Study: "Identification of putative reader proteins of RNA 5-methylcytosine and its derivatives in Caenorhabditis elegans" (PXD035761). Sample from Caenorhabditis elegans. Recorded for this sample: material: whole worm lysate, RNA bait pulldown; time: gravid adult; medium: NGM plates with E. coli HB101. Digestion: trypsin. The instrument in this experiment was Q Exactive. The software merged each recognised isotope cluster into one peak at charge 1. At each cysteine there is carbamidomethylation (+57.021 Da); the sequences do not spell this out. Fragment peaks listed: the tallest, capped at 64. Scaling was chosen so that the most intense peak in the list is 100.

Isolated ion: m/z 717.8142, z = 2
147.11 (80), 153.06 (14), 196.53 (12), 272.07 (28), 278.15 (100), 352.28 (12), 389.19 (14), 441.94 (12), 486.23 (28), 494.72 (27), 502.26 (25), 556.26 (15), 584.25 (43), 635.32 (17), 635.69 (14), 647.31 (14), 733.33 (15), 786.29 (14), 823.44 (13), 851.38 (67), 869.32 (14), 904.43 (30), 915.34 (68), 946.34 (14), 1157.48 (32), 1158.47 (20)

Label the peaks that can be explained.
m/z 147.11: y1 +K
m/z 278.15: y2 +M
m/z 851.38: y7
m/z 494.72: y8(2+) +H
m/z 584.25: b5
m/z 786.29: b7 +SD
m/z 915.34: b8 +E
m/z 1157.48: b10 +IE
m/z 389.19: y3-H2O
m/z 502.26: y4-H2O

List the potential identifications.
[-17.0265]-QATYHSDEIEMK
Estimated confidence: very strong